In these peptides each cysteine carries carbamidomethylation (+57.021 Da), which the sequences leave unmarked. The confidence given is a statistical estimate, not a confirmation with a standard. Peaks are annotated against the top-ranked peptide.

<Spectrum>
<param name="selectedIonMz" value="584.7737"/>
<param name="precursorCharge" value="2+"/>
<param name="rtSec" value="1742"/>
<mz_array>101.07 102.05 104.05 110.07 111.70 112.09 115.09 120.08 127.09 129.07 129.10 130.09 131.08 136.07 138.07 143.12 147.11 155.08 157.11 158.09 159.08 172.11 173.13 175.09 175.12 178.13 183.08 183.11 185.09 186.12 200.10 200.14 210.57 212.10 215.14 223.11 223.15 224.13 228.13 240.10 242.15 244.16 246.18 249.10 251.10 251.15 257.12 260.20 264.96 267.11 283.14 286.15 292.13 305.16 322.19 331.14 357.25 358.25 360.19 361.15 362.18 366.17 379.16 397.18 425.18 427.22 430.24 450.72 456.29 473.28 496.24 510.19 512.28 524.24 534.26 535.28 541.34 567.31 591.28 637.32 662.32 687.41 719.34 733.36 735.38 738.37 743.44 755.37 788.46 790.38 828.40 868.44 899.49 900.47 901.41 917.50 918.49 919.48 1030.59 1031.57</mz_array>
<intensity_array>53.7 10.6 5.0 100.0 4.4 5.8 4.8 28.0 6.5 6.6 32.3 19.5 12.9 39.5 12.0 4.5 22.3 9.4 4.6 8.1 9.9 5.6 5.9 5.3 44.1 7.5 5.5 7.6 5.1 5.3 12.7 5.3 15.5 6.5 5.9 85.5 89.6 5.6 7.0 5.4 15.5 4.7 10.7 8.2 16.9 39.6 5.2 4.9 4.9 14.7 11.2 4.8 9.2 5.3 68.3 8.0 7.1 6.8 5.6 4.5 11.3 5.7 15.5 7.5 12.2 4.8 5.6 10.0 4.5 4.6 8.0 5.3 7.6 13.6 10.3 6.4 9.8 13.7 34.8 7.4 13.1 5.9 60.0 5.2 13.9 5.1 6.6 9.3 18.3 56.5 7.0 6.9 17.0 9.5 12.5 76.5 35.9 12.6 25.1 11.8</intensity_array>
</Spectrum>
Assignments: y1+ +R 175.12, y2+ +F 322.19, y4+ +PD 534.26, y5+ +G 591.28, y6+ +A 662.32, y7+ +G 719.34, y8+ +A 790.38, b2+ +SY 251.10, b3+ +Q 379.16, y1-H2O+ 157.11, y1-NH3+ 158.09, y2-NH3+ 305.16, y9-NH3+ 901.41, y9-H2O++ 450.72, b3-H2O+ 361.15, a2+ 223.11, int AGA 200.10, int QAG 257.12, int GAGP 283.14, immonium Q 101.07, immonium R-NH3 112.09, immonium F 120.08, immonium Y 136.07
Best candidate: SYQAGAGPDFR
Chance of being right: 99%
Also possible: -
Molecular formula: C51H73N15O17
Calculated mass: 1167.5309 Da
Precursor mass error: +1.7 ppm
Intensity explained: 38%
Backbone bonds with an ion: 8 of 10
Likely also present: SAEHVLTM(+15.99)LNEHEVK, 3+, precursor 584.96. Ions: y1+ 147.11, b2+ 159.08, y2+ 246.18, b4+ 425.18, b5+ 524.24, b6+ 637.32, y6+ 755.37

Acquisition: Protein cleavage by trypsin. Acquisition was done on Q Exactive HF-X.